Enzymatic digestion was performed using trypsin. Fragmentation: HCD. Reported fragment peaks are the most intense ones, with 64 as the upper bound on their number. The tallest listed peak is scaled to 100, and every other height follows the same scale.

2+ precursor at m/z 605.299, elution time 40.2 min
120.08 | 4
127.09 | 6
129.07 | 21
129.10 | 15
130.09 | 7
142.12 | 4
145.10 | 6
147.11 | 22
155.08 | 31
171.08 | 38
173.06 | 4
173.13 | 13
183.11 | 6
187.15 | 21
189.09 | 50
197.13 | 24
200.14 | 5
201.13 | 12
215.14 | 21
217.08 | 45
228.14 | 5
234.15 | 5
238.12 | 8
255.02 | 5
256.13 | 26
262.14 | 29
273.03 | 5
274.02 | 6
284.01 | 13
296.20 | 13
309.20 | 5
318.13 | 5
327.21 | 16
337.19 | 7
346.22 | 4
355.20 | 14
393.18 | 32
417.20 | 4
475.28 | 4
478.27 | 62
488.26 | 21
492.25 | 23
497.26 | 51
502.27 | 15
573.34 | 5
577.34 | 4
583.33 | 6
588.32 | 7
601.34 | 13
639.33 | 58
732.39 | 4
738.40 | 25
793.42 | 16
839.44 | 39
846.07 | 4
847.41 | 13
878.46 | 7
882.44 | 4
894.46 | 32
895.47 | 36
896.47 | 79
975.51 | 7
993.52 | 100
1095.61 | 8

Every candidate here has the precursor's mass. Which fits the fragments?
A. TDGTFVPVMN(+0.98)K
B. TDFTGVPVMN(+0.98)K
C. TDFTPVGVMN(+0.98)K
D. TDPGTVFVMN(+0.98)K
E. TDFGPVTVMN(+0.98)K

D: TDPGTVFVMN(+0.98)K. b and y ions matched: 7 for A, 7 for B, 7 for C, 11 for D and 7 for E.

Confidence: 0.99
Peak labels: 120.08 -> imm. F, 127.09 -> int(PG-CO), 129.10 -> y1-H2O+, 130.09 -> y1-NH3+, 147.11 -> y1+, 155.08 -> int(PG), 173.13 -> int(TV-CO), 183.11 -> int(TV-H2O), 189.09 -> a2+, 201.13 -> int(TV), 217.08 -> b2+, 238.12 -> int(PGT-H2O), 256.13 -> int(PGT), 262.14 -> y2+, 346.22 -> int(VFV), 355.20 -> int(PGTV), 393.18 -> y3+, 488.26 -> y9-H2O++, 492.25 -> y4+, 497.26 -> y9++, 502.27 -> int(PGTVF), 601.34 -> int(PGTVFV), 639.33 -> y5+, 738.40 -> y6+, 839.44 -> y7+, 878.46 -> y8-H2O+, 896.47 -> y8+, 975.51 -> y9-H2O+, 993.52 -> y9+